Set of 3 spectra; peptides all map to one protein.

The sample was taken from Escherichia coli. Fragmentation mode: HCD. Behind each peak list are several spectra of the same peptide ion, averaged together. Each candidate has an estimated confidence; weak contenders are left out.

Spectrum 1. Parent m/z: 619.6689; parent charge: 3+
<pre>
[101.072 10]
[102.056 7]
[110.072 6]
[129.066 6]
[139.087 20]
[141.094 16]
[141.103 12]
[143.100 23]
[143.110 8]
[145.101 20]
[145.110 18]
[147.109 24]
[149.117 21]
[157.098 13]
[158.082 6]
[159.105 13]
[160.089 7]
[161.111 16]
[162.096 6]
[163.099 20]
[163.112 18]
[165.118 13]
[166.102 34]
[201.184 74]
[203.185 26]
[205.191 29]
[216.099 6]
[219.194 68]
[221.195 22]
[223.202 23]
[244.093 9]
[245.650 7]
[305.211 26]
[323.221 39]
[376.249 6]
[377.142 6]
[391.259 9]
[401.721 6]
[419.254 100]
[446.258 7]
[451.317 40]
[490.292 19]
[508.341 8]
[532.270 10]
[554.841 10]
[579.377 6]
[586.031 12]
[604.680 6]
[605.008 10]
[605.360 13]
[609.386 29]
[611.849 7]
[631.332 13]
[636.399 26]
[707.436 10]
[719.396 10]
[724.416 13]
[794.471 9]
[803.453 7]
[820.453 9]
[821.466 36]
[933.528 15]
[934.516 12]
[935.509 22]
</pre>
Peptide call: (+304.21)-NAQTTNESAGQK(+304.21)
Probability correct: 0.99
Alternatives: none found
Matched peaks:
m/z 451.32: y1
m/z 579.38: y2
m/z 636.40: y3
m/z 707.44: y4
m/z 794.47: y5
m/z 419.25: b1
m/z 490.29: b2
m/z 719.40: b4
m/z 820.45: b5
m/z 391.26: a1
m/z 216.10: SAG internal
m/z 101.07: immonium Q
m/z 102.06: immonium E
m/z 305.21: whole tag

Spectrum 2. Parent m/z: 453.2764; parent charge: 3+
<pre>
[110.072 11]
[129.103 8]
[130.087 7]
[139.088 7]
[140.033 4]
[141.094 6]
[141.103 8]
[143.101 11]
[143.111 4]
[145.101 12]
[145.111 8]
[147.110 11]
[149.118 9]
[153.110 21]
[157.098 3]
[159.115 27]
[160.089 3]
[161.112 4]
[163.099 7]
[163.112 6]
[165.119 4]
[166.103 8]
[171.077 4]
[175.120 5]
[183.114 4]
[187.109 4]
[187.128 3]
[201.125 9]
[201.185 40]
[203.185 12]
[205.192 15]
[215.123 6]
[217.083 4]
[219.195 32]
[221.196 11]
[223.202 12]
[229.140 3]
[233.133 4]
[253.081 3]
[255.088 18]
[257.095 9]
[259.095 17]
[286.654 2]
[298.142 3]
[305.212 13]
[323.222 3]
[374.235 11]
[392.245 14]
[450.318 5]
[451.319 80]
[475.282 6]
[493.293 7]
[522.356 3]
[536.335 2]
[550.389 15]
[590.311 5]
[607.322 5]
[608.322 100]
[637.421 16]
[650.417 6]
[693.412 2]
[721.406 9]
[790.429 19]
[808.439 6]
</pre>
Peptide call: (+304.21)-STDISVK(+304.21)
Probability correct: 0.99
Alternatives: none found
Matched peaks:
m/z 451.32: y1
m/z 550.39: y2
m/z 637.42: y3
m/z 392.25: b1
m/z 493.29: b2
m/z 608.32: b3
m/z 721.41: b4
m/z 808.44: b5
m/z 475.28: b2-H2O
m/z 590.31: b3-H2O
m/z 790.43: b5-H2O
m/z 693.41: a4
m/z 305.21: whole tag

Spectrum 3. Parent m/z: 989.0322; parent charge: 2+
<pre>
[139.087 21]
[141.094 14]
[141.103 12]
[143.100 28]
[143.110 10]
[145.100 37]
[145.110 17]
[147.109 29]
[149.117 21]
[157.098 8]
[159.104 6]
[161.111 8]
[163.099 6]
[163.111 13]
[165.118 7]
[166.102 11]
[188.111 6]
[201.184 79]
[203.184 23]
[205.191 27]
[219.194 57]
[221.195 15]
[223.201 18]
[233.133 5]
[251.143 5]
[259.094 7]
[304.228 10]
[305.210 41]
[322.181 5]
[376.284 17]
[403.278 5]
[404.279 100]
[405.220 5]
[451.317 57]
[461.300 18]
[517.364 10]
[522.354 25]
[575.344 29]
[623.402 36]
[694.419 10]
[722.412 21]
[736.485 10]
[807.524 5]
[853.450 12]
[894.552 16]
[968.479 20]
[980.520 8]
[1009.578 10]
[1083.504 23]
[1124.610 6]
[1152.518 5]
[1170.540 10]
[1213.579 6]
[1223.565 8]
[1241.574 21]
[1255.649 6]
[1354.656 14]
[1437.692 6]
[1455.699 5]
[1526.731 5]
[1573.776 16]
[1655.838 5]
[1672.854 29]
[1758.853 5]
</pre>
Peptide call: (+304.21)-VGNFMDDSAITAK(+304.21)
Probability correct: 0.99
Alternatives: none found
Matched peaks:
m/z 451.32: y1
m/z 522.35: y2
m/z 623.40: y3
m/z 736.49: y4
m/z 807.52: y5
m/z 894.55: y6
m/z 1009.58: y7
m/z 1124.61: y8
m/z 1255.65: y9
m/z 1573.78: y12
m/z 404.28: b1
m/z 461.30: b2
m/z 575.34: b3
m/z 722.41: b4
m/z 853.45: b5
m/z 968.48: b6
m/z 1083.50: b7
m/z 1170.54: b8
m/z 1241.57: b9
m/z 1354.66: b10
m/z 1455.70: b11
m/z 1526.73: b12
m/z 1152.52: b8-H2O
m/z 1223.57: b9-H2O
m/z 1437.69: b11-H2O
m/z 376.28: a1
m/z 694.42: a4
m/z 1213.58: a9
m/z 980.52: prec-NH3^2
m/z 305.21: whole tag

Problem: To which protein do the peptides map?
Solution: Osmotically-inducible protein Y (osmY, P0AFH8).

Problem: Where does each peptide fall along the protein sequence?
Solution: NAQTTNESAGQK (31-42), VGNFMDDSAITAK (50-62), STDISVK (75-81).

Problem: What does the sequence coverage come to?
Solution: 32 of its 201 residues (16%).